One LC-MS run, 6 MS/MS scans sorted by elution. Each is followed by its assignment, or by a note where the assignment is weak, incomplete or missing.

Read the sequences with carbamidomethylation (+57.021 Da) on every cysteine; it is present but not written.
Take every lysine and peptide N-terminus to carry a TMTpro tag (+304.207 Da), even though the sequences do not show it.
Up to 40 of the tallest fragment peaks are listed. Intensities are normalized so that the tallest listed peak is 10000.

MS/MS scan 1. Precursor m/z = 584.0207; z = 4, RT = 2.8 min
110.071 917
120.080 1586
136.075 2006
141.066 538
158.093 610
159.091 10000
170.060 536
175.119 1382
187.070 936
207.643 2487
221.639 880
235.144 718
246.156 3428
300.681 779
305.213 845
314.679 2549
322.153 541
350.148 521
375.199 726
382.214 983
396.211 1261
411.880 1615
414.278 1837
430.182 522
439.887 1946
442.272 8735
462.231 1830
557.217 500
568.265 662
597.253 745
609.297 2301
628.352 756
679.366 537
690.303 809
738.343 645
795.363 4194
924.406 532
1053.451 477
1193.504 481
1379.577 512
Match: HWYVGEGM[+15.9949]EEGEFSEAR 90%
Formula: C96[13C]7H146N24[15N]2O34S
Intensity explained: 79%
Peaks accounted for: 110.071 immonium H | 120.080 immonium F | 136.075 immonium Y | 158.093 y1-NH3 | 159.091 immonium W | 175.119 y1 | 187.070 internal GE | 221.639 b1++ | 246.156 y2 | 305.213 tag ion | 314.679 b2++ | 322.153 internal WY-CO | 350.148 internal WY | 375.199 y3 | 396.211 b3++ | 414.278 a1 | 442.272 b1 | 462.231 y4 | 609.297 y5 | 628.352 b2 | 738.343 y6 | 795.363 y7 | 924.406 y8 | 1053.451 y9 | 1193.504 y11-CH4SO | 1379.577 y13-CH4SO

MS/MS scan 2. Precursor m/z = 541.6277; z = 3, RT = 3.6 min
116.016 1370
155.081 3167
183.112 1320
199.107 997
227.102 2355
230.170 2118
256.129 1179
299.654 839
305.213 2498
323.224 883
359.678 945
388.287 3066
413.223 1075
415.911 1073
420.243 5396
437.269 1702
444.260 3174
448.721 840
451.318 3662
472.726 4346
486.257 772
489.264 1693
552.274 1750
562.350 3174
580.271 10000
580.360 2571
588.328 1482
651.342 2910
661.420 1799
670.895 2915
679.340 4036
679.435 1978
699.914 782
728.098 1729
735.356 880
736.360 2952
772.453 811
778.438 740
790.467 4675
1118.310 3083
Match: no reliable match

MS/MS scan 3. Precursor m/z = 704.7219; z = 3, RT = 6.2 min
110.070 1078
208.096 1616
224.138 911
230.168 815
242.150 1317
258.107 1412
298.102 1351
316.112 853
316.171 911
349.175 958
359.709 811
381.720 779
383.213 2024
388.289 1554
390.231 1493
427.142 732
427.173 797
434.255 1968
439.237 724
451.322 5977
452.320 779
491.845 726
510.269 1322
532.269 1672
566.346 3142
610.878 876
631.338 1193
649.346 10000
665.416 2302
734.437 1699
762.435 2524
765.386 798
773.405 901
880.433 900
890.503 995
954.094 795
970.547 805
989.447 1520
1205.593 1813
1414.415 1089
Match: ESQLQEADLQVDK via the M+1 peak 99%
Formula: C78[13C]14H153N19[15N]4O32
Intensity explained: 57%
Peaks accounted for: 242.150 internal QL | 258.107 internal QE | 298.102 internal EAD-H2O | 316.112 internal EAD | 434.255 b1 | 451.322 y1 | 566.346 y2 | 631.338 b3-H2O | 649.346 b3 | 665.416 y3 | 734.437 a4 | 762.435 b4 | 890.503 b5 | 1205.593 b8

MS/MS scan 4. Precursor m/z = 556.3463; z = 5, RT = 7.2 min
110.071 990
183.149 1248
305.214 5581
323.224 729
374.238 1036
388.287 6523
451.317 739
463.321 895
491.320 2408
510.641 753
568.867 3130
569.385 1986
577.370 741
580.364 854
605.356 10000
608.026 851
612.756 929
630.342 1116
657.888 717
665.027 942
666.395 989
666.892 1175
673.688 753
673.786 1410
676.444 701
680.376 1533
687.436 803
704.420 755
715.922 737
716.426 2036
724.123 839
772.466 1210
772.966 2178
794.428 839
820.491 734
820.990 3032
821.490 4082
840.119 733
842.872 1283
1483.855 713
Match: SVNVKPLVTHRFPLEK via the M+1 peak 99%
Formula: C110[13C]21H217N27[15N]6O31
Intensity explained: 61%
Peaks accounted for: 110.071 immonium H | 305.214 tag ion | 451.317 y1 | 463.321 a2 | 491.320 b2 | 568.867 b5++ | 577.370 a3 | 580.364 y2 | 605.356 b3 | 657.888 y8-NH3++ | 666.395 y8++ | 666.892 y8++ isotope | 704.420 b4 | 715.922 y9++ | 716.426 y9++ isotope | 772.466 y10++ | 772.966 y10++ isotope | 820.990 y11++ | 821.490 y11++ isotope

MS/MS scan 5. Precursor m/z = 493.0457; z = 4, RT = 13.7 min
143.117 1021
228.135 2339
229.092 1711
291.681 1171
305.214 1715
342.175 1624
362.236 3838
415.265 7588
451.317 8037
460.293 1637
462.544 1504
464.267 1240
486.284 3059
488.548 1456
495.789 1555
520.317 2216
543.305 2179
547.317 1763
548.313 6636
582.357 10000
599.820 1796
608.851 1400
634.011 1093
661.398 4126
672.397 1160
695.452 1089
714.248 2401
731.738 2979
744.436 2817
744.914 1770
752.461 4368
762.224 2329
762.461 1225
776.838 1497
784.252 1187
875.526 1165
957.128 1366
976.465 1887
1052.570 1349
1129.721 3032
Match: GWLTINNIGIMK via the M+1 peak 99%
Formula: C78[13C]14H152N18[15N]4O22S
Intensity explained: 53%
Peaks accounted for: 228.135 internal IN | 229.092 internal NN | 291.681 y2++ | 305.214 tag ion | 342.175 internal INN | 362.236 b1 | 451.317 y1 | 520.317 a2 | 547.317 y7++ | 548.313 b2 | 582.357 y2 | 661.398 b3 | 695.452 y3 | 744.436 b4-H2O | 752.461 y4 | 875.526 b5

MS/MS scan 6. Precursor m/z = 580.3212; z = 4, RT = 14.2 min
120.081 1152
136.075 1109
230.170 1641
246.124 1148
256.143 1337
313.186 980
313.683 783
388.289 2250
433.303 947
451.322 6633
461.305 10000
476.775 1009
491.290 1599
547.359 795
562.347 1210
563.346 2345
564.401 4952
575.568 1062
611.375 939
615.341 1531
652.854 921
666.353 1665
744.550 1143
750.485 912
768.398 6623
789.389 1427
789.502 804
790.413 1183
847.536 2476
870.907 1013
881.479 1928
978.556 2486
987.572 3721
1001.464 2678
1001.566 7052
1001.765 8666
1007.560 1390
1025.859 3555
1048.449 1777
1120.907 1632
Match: WYNLAIGSTCPWLK via the M+1 peak 99%
Formula: C97[13C]14H167N21[15N]4O26S
Intensity explained: 30%
Peaks accounted for: 136.075 immonium Y | 451.322 y1 | 491.290 b1 | 564.401 y2 | 575.568 parent-H2O++++ | 750.485 y3 | 768.398 b3 | 847.536 y4 | 881.479 b4 | 1007.560 y5

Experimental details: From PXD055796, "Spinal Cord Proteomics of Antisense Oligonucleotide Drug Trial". The specimen is from Homo sapiens. Sample details: run type: fraction series; material: spinal cord tissue; extract: high-pH reversed-phase peptide fraction; fraction: 49. Digestion was done with trypsin. The instrument in this experiment was Orbitrap Astral; ions were fragmented by HCD.